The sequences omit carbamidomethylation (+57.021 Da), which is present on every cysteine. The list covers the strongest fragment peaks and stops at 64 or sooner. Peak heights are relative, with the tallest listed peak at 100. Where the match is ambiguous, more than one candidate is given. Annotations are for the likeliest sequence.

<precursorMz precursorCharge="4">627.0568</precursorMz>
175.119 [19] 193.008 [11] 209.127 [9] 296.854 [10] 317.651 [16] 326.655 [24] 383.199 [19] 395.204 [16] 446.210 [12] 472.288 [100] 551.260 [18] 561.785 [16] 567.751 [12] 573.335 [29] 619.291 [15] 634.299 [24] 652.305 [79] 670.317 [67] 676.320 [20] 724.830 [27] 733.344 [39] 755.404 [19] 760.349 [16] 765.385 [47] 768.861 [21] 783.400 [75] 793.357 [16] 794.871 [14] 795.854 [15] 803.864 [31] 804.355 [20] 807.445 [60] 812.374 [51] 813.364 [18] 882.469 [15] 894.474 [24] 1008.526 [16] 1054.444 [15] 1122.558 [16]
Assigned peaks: 175.12 y1 +R | 472.29 y4 +PVT | 573.34 y5 +T | 807.45 y7 +PH | 894.47 y8 +S | 1008.53 y9 +N | 1122.56 y10 +N | 561.79 y10++ | 619.29 y11++ +D | 676.32 y12++ +N | 733.34 y13++ +N | 768.86 y14++ +A | 812.37 y15++ +S | 395.20 b4 | 670.32 b7 +SST | 783.40 b8 +L | 882.47 b9 +V | 724.83 y13-NH3++ | 760.35 y14-NH3++ | 803.86 y15-NH3++ | 551.26 b6-H2O | 652.31 b7-H2O | 326.66 b7-H2O++ | 765.39 b8-H2O | 383.20 b8-H2O++ | 755.40 a8
Assignment: HSGISSTLVSANNDNNSPHTPVTR
Reliability: very high, 99%
PTMs: none | Formula: C102H165N35O39 | Calculated monoisotopic mass: 2504.2004 Da | Explained intensity: 82% | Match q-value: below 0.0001 | Protein match: Nucleoporin POM34 (POM34, Q12445) | Protein positions: 254-277 | Species: Saccharomyces cerevisiae | Measured neutral mass: 2504.198 Da | Order taken from the database: H1-I4, S5-T7, P18-H19, P21-T23

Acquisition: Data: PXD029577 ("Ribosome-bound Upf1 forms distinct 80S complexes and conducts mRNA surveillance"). The sample material stems from Saccharomyces cerevisiae. The study asks when and how the nonsense-mediated mRNA decay factors Upf1, Upf2 and Upf3 associate with ribosomes in yeast. FLAG-tagged wild-type and mutant Upf proteins were immunopurified with their bound ribosomes, and the input and immunopurified ribosome fractions were analysed by mass spectrometry. Biological triplicates of each strain were measured in technical triplicate. The proteins underwent trypsin digestion.